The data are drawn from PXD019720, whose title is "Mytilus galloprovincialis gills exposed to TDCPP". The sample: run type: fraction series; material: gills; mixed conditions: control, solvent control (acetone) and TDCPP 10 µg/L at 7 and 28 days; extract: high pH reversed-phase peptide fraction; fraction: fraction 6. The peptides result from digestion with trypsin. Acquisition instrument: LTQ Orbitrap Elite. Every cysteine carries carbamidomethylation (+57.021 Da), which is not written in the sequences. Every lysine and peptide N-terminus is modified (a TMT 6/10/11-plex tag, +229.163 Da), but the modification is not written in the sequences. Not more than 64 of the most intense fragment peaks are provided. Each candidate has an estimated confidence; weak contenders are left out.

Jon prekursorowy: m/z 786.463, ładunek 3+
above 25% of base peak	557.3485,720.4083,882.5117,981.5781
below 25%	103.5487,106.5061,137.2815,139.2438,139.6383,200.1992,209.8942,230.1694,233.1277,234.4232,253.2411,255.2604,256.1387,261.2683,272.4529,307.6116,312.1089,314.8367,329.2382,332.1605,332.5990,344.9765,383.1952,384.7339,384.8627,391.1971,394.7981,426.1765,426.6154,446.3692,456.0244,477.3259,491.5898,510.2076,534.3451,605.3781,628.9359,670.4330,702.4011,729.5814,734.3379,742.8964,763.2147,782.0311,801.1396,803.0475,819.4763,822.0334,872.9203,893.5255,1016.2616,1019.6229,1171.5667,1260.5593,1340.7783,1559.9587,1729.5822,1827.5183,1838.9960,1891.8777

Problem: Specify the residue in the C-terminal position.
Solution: Lysine, K.

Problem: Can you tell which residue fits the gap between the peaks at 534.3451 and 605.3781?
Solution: Observed difference: 71.0330. Matching residue: alanine (A). Residue mass: 71.0371.

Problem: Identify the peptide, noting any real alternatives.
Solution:
#1 VLDLPDVPYALLVDAGTK - 0.99

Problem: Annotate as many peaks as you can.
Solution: 981.58 b7+, 882.51 b6+, 720.41 y5+, 557.35 b3+, 670.43 b4+, 332.16 PYA internal, 605.38 y4+, 819.48 y6+, 702.40 y5-H2O+, 230.17 tag ion, 534.35 y3+, 477.33 y2+, 329.24 b1+

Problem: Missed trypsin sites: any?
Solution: No missed cleavages.

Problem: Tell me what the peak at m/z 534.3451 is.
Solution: m/z 534.3451, ion y3+, the last 3 residues (GTK), charge 1+.